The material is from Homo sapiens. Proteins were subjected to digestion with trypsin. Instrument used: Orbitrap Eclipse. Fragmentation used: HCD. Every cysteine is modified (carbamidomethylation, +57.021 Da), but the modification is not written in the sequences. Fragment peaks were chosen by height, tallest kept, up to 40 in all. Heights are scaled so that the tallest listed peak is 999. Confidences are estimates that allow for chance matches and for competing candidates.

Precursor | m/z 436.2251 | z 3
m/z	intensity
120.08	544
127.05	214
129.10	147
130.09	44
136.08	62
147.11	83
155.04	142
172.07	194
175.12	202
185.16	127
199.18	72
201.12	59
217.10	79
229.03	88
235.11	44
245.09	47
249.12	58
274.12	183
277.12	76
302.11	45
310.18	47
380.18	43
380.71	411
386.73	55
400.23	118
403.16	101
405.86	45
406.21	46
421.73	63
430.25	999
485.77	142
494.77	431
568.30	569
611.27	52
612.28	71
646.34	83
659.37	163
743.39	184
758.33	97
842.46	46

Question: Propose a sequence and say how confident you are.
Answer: GNFEVGFRPQR
Match confidence: near certain, 99%

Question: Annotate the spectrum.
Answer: imm(F) 120.08, b2-NH3 155.04, b2 172.07, y1 175.12, internal-FE-CO 249.12, internal-FE 277.12, b3-NH3 302.11, y6++ 380.71, y3 400.23, y7-NH3++ 421.73, y7++ 430.25, y8-H2O++ 485.77, y8++ 494.77, y9++ 568.30, y6-NH3 743.39, y7-NH3 842.46